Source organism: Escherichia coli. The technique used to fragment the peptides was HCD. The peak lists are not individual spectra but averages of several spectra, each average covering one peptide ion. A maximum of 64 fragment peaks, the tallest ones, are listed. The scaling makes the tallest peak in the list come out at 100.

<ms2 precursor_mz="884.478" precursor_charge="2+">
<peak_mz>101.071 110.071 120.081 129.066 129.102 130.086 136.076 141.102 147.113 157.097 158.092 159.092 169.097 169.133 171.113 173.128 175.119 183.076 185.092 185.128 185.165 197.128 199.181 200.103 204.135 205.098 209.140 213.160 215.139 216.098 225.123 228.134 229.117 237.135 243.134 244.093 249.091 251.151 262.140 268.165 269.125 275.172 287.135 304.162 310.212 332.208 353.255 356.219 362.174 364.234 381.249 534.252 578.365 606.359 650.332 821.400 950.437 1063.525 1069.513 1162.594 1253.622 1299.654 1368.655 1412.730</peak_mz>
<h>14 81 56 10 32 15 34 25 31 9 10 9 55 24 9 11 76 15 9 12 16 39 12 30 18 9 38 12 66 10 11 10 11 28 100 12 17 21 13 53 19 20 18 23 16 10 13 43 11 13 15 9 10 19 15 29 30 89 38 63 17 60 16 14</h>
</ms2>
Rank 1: EILIHVLESTVTEER
Est. probability: 99%
Monoisotopic mass: 1766.9414 Da
Intensity explained: 53%
Cleavages seen: 10 of 14
Protein: HTH-type transcriptional regulator AcrR (acrR, P0ACS9)
Position in protein: 91-105
Fragment matches: 110.071 [immonium H] | 158.092 [y1-NH3] | 175.119 [y1] | 185.165 [internal-VL-CO] | 209.140 [internal-HV-CO] | 213.160 [internal-VL] | 215.139 [a2] | 225.123 [b2-H2O] | 237.135 [internal-HV] | 243.134 [b2] | 251.151 [internal-IH] | 287.135 [y2-NH3] | 304.162 [y2] | 356.219 [b3] | 364.234 [internal-LIH] | 534.252 [y4] | 578.365 [a5] | 606.359 [b5] | 650.332 [y11++] | 821.400 [y7] | 950.437 [y8] | 1063.525 [y9] | 1162.594 [y10] | 1299.654 [y11] | 1412.730 [y12]